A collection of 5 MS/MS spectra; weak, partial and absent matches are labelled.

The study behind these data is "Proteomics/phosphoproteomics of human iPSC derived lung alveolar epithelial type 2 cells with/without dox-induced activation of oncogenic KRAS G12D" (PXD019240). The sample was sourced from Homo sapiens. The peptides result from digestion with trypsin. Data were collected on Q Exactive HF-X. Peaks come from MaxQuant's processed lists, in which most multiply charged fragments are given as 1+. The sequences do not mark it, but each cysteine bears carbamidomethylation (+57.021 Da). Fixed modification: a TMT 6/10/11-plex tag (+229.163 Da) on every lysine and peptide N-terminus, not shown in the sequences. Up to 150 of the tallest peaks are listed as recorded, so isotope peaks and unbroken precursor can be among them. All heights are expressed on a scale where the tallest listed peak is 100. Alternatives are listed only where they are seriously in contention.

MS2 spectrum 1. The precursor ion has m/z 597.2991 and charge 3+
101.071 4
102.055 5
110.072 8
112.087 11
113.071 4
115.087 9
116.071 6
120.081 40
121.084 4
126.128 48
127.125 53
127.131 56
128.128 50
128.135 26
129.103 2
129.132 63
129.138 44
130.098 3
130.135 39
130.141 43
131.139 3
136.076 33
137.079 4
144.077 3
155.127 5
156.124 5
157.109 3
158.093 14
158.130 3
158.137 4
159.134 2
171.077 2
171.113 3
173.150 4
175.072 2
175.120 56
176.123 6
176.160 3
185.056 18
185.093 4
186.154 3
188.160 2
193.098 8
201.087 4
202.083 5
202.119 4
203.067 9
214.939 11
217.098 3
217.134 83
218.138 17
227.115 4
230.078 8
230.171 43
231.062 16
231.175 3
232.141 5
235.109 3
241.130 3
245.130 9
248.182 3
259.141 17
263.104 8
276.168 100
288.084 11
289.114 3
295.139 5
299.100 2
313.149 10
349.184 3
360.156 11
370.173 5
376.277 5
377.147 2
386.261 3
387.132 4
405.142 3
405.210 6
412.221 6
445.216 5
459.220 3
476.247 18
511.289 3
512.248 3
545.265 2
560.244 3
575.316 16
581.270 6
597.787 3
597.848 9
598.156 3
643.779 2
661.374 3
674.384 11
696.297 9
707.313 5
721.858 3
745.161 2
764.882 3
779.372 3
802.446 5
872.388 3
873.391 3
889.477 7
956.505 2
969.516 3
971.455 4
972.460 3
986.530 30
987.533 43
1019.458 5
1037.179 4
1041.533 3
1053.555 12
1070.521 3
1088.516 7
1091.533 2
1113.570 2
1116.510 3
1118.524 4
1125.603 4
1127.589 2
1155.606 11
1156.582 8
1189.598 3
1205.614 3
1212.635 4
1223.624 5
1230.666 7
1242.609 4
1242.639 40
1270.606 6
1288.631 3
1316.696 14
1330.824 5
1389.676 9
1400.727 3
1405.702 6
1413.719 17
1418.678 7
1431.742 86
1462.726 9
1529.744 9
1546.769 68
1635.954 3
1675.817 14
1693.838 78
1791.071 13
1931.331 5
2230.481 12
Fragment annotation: no ion series assigned
Best hit: not identified

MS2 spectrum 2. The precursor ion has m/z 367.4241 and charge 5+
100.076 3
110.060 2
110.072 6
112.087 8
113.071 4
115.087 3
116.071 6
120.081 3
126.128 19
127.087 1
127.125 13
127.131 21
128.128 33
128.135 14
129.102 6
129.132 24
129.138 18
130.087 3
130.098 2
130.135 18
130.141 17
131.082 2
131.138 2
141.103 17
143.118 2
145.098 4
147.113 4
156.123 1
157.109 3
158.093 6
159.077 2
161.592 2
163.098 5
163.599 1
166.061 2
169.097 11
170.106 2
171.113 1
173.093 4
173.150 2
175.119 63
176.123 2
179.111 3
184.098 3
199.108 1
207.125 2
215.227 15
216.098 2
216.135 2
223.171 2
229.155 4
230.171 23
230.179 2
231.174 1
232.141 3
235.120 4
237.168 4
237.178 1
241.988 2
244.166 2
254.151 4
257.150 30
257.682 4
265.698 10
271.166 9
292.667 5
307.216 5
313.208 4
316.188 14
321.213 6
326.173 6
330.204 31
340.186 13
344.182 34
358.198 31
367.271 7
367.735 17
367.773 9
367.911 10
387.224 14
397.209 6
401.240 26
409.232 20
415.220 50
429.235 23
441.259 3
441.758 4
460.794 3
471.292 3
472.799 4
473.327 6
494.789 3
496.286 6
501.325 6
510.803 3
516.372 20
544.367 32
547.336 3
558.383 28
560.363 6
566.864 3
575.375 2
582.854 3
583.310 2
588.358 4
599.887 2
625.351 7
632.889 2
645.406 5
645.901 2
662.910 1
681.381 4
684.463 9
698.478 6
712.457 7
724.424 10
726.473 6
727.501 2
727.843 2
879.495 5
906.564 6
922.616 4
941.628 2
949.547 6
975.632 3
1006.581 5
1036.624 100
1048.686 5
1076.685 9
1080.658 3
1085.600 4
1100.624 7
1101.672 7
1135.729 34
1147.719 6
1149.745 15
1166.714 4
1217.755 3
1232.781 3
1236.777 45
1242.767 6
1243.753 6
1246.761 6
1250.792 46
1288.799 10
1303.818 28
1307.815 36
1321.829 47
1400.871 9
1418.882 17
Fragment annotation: no ion series assigned
Best hit: no confident match

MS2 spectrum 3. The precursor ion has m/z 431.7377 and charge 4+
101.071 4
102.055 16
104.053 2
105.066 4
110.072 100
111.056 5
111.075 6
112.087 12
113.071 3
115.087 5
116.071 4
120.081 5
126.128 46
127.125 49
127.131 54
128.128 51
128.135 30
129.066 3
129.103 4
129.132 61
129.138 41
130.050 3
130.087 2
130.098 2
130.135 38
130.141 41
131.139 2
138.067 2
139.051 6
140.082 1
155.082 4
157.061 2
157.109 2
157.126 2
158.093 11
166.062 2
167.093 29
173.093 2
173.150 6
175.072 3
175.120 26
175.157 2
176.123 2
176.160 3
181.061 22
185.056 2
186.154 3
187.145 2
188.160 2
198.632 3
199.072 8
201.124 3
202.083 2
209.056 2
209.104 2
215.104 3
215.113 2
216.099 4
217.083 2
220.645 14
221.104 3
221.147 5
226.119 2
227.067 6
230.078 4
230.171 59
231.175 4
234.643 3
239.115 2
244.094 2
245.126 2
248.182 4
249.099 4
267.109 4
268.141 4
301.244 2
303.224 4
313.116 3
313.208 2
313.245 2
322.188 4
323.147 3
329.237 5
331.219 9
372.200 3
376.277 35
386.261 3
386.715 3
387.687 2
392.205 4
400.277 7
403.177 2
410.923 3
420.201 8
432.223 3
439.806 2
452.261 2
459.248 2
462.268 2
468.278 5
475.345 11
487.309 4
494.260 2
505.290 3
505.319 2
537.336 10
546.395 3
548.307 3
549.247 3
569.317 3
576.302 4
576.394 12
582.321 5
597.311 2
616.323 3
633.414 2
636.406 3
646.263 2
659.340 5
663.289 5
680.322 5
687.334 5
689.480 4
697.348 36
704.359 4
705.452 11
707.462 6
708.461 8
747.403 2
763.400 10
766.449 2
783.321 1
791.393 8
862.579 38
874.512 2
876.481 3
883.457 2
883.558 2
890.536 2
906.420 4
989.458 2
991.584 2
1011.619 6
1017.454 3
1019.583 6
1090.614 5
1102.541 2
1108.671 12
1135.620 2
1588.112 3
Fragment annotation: no ion series assigned
Best hit: unassigned

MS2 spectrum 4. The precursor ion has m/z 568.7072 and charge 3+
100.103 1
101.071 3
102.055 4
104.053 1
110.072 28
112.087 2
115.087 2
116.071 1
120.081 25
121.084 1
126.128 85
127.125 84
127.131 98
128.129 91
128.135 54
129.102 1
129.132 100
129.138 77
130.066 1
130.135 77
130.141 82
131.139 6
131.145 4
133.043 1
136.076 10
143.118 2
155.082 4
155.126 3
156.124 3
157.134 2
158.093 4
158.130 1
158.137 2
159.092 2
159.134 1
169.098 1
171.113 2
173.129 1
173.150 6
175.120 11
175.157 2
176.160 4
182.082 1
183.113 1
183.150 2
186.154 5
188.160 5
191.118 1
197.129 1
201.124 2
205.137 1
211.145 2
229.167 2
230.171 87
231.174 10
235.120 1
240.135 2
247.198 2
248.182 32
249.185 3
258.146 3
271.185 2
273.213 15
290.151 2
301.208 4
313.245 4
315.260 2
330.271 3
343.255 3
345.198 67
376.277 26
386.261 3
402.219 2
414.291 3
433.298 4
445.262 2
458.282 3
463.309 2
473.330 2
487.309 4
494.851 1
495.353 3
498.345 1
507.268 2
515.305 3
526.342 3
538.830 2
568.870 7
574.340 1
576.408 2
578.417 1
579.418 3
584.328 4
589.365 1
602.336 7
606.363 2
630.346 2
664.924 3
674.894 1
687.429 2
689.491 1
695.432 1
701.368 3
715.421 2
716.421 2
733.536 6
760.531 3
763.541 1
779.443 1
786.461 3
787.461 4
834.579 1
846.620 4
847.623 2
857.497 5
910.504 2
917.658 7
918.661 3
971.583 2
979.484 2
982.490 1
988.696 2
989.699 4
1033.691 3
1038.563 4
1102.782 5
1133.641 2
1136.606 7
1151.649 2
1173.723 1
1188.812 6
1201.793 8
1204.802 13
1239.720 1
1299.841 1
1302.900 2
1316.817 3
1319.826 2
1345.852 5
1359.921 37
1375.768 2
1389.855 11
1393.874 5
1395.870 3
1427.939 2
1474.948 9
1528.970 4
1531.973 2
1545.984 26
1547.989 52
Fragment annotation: no ion series assigned
Best hit: unidentified

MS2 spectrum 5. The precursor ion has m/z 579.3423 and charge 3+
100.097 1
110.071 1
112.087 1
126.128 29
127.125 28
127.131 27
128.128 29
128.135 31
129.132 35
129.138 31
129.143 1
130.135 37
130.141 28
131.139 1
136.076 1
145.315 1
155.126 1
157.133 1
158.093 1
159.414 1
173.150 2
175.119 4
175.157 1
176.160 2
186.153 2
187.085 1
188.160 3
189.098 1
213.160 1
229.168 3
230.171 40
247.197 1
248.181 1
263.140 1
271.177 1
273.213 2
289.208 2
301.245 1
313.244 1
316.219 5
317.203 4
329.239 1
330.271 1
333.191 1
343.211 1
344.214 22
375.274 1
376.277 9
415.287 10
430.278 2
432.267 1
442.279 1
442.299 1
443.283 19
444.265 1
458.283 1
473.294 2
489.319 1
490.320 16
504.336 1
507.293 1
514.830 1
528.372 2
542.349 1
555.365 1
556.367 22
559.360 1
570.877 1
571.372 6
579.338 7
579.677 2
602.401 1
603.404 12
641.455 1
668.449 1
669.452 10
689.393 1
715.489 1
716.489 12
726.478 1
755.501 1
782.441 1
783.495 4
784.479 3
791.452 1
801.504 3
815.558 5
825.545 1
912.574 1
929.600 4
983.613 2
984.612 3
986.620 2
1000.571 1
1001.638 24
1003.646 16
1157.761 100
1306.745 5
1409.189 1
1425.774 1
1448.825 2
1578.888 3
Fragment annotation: 230.171 [cleaved tag], 130.135 [tag reporter], 129.132 [tag reporter], 129.138 [tag reporter], 128.135 [tag reporter], 128.128 [tag reporter], 126.128 [tag reporter], 130.141 [tag reporter], 127.125 [tag reporter], 127.131 [tag reporter], 579.338 [prec(3+)], 1306.745 [b7], 175.119 [y1], 430.278 [y4], 579.677 [prec(3+) iso1], 1448.825 [b9], 158.093 [y1-NH3], 301.245 [a1], 329.239 [b1], 514.830 [b5(2+)], 689.393 [b8(2+)], 458.283 [b2], 271.177 [y2-NH3], 131.139 [tag reporter], 129.143 [tag reporter], 112.087 [R-NH3 immonium], 136.076 [Y immonium]
Best hit: VEVKNYDAALR, 0.40 or SLLQTKDM(ox)GLR, 0.05 or another sequence or form, 0.55
More than one sequence is compatible with the scan.